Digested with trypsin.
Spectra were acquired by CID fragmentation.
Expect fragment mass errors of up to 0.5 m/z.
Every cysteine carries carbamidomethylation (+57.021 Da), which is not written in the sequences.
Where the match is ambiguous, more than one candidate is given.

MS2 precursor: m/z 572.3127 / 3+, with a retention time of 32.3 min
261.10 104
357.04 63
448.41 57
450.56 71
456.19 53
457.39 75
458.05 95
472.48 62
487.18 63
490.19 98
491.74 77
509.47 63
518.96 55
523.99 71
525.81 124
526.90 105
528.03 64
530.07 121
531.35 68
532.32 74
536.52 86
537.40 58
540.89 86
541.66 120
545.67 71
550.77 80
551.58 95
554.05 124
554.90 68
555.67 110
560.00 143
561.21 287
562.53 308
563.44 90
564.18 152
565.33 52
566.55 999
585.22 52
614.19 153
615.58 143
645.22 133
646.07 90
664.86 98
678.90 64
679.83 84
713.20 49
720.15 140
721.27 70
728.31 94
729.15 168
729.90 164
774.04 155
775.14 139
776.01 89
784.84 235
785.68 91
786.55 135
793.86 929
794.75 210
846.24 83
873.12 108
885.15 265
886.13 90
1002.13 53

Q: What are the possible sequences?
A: KEEVKVEVEDGNVLK 0.99

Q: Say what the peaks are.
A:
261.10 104 unassigned
357.04 63 b6²⁺
448.41 57 unassigned
450.56 71 unassigned
456.19 53 unassigned
457.39 75 unassigned
458.05 95 a4
472.48 62 unassigned
487.18 63 unassigned
490.19 98 unassigned
491.74 77 unassigned
509.47 63 unassigned
518.96 55 unassigned
523.99 71 unassigned
525.81 124 unassigned
526.90 105 unassigned
528.03 64 unassigned
530.07 121 y5
531.35 68 unassigned
532.32 74 unassigned
536.52 86 unassigned
537.40 58 unassigned
540.89 86 unassigned
541.66 120 unassigned
545.67 71 unassigned
550.77 80 unassigned
551.58 95 y10²⁺
554.05 124 unassigned
554.90 68 unassigned
555.67 110 unassigned
560.00 143 unassigned
561.21 287 unassigned
562.53 308 unassigned
563.44 90 unassigned
564.18 152 unassigned
565.33 52 unassigned
566.55 999 unassigned
585.22 52 unassigned
614.19 153 b5
615.58 143 y11²⁺
645.22 133 y6
646.07 90 unassigned
664.86 98 y12²⁺
678.90 64 b12²⁺
679.83 84 unassigned
713.20 49 b6
720.15 140 unassigned
721.27 70 unassigned
728.31 94 b13²⁺
729.15 168 y13²⁺
729.90 164 unassigned
774.04 155 y7
775.14 139 unassigned
776.01 89 unassigned
784.84 235 b14²⁺ or y14-H2O²⁺
785.68 91 unassigned
786.55 135 unassigned
793.86 929 y14²⁺
794.75 210 unassigned
846.24 83 unassigned
873.12 108 y8
885.15 265 unassigned
886.13 90 unassigned
1002.13 53 y9

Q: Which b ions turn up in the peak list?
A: b5, b6, b12 and b13.

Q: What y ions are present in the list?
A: y5, y6, y7, y8, y9, y10, y11, y12, y13 and y14.

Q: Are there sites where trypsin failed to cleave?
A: Cleavage did not occur after K1 and K5; the total is 2.

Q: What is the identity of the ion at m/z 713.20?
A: m/z: 713.20 | Ion: b6 | Description: the first 6 residues (KEEVKV), charge 1+